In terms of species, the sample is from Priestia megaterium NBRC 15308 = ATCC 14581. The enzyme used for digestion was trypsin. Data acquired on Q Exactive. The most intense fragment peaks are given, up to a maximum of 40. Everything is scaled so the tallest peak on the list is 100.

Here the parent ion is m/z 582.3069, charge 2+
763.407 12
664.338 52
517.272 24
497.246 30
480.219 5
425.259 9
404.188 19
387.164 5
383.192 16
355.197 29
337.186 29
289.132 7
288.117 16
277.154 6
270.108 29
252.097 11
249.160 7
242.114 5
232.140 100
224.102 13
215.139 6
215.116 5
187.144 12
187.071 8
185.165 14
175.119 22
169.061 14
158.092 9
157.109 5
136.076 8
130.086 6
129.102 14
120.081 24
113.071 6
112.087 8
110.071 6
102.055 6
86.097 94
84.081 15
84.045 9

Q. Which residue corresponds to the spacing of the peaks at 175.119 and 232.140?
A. The interval measures 57.021 and matches glycine (G), residue mass 57.021.

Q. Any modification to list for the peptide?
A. Negative.

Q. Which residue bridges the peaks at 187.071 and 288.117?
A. For a gap of 101.046, the match is threonine (T), with residue mass 101.048.

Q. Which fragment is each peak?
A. 175.119 y1 +R | 232.140 y2 +G | 404.188 y4 +GD | 517.272 y5 +I | 664.338 y6 +F | 763.407 y7 +V | 187.071 b2 +EG | 288.117 b3 +T | 157.109 y1-H2O | 158.092 y1-NH3 | 215.116 y2-NH3 | 387.164 y4-NH3 | 169.061 b2-H2O | 270.108 b3-H2O | 383.192 b4-H2O | 102.055 a1 | 187.144 int TL-CO | 215.139 int TL | 84.045 immonium E-H2O | 86.097 immonium L/I | 112.087 immonium R-NH3 | 120.081 immonium F

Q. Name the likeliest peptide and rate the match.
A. EGTLVFIGDGR
Certainty: 99%

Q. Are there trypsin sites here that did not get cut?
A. No, none.

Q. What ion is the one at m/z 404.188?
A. m/z 404.188 is due to y4, that is, the last 4 residues (GDGR), charge 1+.